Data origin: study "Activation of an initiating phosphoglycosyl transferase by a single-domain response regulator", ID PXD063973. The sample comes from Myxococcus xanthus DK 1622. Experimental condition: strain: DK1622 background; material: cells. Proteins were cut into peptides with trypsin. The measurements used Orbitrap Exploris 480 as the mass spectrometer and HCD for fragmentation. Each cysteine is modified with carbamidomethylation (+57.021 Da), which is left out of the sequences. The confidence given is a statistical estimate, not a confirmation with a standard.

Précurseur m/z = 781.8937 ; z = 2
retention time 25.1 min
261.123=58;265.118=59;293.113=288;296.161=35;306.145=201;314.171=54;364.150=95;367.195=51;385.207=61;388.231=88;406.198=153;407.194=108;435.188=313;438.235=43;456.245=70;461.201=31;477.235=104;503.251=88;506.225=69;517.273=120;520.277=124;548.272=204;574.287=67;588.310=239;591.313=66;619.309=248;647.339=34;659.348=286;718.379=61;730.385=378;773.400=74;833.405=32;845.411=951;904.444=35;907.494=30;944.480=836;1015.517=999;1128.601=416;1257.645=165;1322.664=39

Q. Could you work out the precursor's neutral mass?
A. 1561.773 Da, obtained as 2 × (m/z − 1.00728).

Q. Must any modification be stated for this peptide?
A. No modifications to list.

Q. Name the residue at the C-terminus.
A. R, arginine.

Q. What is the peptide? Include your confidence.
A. AAYELAVDAAAENVR
P(correct): 0.99

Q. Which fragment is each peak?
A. 265.12 (int(YE-CO)) | 293.11 (int(YE)) | 296.16 (int(ELA-H2O)) | 306.15 (b3) | 314.17 (int(ELA)) | 364.15 (int(AYE)) | 388.23 (y3) | 406.20 (int(YEL)) | 407.19 (a4) | 435.19 (b4) | 477.24 (int(AYEL)) | 517.27 (y4) | 520.28 (a5) | 548.27 (b5) | 588.31 (y5) | 591.31 (a6) | 619.31 (b6) | 659.35 (y6) | 718.38 (b7) | 730.39 (y7) | 833.41 (b8) | 845.41 (y8) | 904.44 (b9) | 944.48 (y9) | 1015.52 (y10) | 1128.60 (y11) | 1257.65 (y12)

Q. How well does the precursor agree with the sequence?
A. With a calculated m/z of 781.8941, the error comes to -0.5 ppm.

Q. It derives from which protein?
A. adenosine deaminase (add, Q1DC52), residues 82 to 96.